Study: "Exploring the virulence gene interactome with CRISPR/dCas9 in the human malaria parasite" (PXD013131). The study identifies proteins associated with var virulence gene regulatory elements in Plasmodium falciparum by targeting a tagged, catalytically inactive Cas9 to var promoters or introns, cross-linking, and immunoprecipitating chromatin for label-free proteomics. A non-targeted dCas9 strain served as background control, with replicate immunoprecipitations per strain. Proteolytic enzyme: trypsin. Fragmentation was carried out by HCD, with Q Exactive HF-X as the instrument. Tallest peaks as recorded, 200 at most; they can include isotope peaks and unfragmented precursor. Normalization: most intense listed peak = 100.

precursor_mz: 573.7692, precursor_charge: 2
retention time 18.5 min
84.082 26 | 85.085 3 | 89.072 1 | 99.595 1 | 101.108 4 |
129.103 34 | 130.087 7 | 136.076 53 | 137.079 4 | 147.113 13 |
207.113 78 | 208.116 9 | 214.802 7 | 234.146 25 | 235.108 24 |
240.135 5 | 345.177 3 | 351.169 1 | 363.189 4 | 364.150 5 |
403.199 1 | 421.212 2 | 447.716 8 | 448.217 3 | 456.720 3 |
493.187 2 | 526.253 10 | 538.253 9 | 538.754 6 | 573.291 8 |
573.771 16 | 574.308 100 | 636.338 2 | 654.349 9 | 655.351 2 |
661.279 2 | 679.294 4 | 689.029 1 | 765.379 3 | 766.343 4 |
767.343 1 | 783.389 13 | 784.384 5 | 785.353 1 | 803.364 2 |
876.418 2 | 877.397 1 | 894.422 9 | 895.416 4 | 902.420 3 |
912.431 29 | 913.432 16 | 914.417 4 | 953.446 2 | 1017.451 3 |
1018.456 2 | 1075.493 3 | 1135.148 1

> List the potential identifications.
1) AYEEKYESK: 0.99

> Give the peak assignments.
84.08 → imm(K-NH3)
85.09 → imm(K-NH3) iso1
101.11 → imm(K)
129.10 → y1-H2O
130.09 → y1-NH3
136.08 → imm(Y)
137.08 → imm(Y) iso1
147.11 → y1
207.11 → a2
208.12 → a2 iso1
234.15 → y2
235.11 → b2
345.18 → y3-H2O
363.19 → y3
364.15 → b3
403.20 → internal EKY-H2O
421.21 → internal EKY
447.72 → y7-H2O²⁺
448.22 → y7-H2O²⁺ iso1
456.72 → y7²⁺
526.25 → y4
538.25 → y8²⁺
538.75 → y8²⁺ iso1
573.77 → parent²⁺
636.34 → y5-H2O
654.35 → y5
655.35 → y5 iso1
765.38 → y6-H2O
766.34 → b6-H2O
767.34 → b6-H2O iso1
783.39 → y6
894.42 → y7-H2O
912.43 → y7
913.43 → y7 iso1
1075.49 → y8

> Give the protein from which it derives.
Knob-associated histidine-rich protein (P13817), residues 153 to 161; number of other genes with the same peptide: 2.

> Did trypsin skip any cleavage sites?
1, C-terminal to K5.